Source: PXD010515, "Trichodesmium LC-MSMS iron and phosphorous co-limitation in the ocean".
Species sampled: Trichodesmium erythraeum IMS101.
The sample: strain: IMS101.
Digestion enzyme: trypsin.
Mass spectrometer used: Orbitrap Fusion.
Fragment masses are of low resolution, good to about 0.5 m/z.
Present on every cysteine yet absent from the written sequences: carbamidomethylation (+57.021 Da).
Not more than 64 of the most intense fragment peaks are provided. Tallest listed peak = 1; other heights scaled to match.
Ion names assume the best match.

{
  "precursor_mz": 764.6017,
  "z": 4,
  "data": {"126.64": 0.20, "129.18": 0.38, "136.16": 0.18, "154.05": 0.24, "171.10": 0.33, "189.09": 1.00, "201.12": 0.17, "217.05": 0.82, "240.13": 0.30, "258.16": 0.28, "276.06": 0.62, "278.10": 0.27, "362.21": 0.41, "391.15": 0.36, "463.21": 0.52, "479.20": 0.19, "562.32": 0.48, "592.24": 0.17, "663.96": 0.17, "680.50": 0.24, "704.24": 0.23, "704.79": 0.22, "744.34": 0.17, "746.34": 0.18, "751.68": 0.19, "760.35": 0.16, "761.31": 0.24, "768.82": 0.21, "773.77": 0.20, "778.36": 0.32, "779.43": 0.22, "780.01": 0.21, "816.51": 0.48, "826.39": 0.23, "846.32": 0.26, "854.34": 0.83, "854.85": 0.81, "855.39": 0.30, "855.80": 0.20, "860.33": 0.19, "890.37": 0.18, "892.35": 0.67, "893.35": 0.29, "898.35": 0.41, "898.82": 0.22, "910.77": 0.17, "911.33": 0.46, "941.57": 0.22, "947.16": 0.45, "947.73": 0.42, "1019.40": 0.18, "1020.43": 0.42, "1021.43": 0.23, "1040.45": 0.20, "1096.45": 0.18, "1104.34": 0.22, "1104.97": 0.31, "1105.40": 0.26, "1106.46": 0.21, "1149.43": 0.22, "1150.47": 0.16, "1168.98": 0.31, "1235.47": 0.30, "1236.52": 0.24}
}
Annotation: 362.21 (y3), 463.21 (y4), 562.32 (y5), 778.36 (y7), 892.35 (y8), 1020.43 (y9), 1149.43 (y10), 768.82 (y13(2+)), 854.34 (y15(2+)), 911.33 (y16(2+)), 1040.45 (y18(2+)), 1104.97 (y19(2+)), 1168.98 (y20(2+)), 898.35 (y23(3+)), 947.16 (y24(3+)), 217.05 (b2), 479.20 (b4), 592.24 (b5), 1235.47 (b10), 258.16 (y2-17), 761.31 (y7-17), 189.09 (a2), 893.35 (y8 isotope), 1021.43 (y9 isotope), 1150.47 (y10 isotope), 1236.52 (b10 isotope)
Proposed sequence: SEFDIQKEEEIGNEEEEKNSEVTSQK
Certainty: 99%
Modified residues: none
Monoisotopic mass: 3054.3789 Da
Mass error: -0.4 ppm
Explained intensity: 51%
Backbone bonds with an ion: 17 of 25
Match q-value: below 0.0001
Source protein: Methyltransferase type 11 (Tery_1479, Q115Q6)
Position in protein: 1283-1308
Taxon: Trichodesmium erythraeum